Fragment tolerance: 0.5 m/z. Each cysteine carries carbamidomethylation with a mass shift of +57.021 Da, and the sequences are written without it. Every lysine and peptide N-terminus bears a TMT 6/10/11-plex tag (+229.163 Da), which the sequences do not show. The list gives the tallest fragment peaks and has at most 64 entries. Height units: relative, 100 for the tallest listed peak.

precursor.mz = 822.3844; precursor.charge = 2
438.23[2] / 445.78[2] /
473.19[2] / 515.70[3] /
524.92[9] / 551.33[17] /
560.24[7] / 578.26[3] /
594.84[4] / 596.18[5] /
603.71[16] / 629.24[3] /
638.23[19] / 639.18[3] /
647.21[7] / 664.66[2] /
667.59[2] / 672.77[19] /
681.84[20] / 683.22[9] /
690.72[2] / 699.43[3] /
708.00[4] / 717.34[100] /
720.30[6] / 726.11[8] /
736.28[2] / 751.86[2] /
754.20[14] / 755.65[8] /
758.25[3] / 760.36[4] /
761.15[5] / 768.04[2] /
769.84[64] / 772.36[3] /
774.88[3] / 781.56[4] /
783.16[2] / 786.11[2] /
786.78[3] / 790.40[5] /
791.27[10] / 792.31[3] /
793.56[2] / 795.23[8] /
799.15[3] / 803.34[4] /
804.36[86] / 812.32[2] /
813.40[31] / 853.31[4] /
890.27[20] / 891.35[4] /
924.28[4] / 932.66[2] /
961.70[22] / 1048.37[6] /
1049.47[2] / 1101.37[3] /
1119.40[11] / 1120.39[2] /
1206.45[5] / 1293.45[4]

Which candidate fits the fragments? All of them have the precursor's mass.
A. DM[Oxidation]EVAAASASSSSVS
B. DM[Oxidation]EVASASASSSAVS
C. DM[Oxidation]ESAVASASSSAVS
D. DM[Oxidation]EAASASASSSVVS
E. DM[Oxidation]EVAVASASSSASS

It's E: DM[Oxidation]EVAVASASSSASS.

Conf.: 0.99
Peak identities:
596.18: y7
683.22: y8
720.30: b4
754.20: y9
791.27: b5
792.31: b5 13C
813.40: parent-H2O++
853.31: y10
890.27: b6
891.35: b6 13C
924.28: y11
1048.37: b8
1049.47: b8 13C
1101.37: b9-H2O
1119.40: b9
1120.39: b9 13C
1206.45: b10
1293.45: b11